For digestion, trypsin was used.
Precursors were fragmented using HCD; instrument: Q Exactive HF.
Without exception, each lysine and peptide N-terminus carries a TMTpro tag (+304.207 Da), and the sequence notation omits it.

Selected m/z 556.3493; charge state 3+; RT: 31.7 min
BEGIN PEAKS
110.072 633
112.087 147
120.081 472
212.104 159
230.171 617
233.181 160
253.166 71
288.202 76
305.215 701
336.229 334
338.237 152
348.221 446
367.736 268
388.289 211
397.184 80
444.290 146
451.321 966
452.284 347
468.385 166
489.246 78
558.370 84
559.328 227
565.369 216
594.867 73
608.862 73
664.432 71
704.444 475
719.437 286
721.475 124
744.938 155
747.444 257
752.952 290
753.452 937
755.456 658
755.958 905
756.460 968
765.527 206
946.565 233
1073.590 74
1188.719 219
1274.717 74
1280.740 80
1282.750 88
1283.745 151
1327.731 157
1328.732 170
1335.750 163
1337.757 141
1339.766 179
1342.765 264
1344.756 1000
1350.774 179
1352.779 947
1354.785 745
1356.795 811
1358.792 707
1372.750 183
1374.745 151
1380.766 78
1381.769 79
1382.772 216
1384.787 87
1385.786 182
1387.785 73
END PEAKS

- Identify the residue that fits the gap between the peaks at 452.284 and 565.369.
  For a gap of 113.085, the match is leucine or isoleucine (L/I), with residue mass 113.084.

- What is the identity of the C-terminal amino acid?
  Lysine (K).

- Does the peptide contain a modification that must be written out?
  Nope.

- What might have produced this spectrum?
  FLRPNANVK (prob. 99%)

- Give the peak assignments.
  {"immonium R-17": 112.087, "immonium F": 120.081, "whole tag": 305.215, "y(1)": 451.321, "b(1)": 452.284, "b(7)^2": 559.328, "b(2)": 565.369, "b(8)^2": 608.862, "y(3)": 664.432, "b(3)-17": 704.444, "b(3)": 721.475, "y(6)": 946.565}

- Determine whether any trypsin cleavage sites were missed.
  No site was missed.

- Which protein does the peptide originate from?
  ABI family member 3 binding protein (Abi3bp, A0A338P6S8), residues 47 to 55.